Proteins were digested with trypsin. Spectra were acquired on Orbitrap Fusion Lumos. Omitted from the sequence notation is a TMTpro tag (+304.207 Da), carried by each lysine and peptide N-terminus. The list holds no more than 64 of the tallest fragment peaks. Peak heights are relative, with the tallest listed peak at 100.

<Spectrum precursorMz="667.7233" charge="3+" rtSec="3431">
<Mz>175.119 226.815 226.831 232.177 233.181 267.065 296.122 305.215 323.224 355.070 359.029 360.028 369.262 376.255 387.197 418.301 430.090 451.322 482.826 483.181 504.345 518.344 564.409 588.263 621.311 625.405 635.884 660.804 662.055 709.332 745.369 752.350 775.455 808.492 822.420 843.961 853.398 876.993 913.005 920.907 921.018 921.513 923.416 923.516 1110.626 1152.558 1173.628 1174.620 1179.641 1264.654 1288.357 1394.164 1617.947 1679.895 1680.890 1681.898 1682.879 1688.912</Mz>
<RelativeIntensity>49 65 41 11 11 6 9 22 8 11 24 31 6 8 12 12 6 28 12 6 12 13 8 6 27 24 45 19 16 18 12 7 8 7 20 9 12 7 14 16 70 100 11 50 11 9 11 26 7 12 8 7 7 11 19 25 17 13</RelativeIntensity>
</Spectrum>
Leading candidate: KLNALTMPHPDR
Match probability: 99%
Modified residues: only the fixed ones
Precursor mass error: -0.3 ppm
Intensity explained: 18%
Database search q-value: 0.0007
Precursor neutral mass: 2000.148 Da
Peak labels:
175.119	y1
305.215	tag ion
369.262	b1++
387.197	y3
482.826	b3++
518.344	b4++
621.311	y5
625.405	b6++
752.350	y6
853.398	y7
1264.654	y11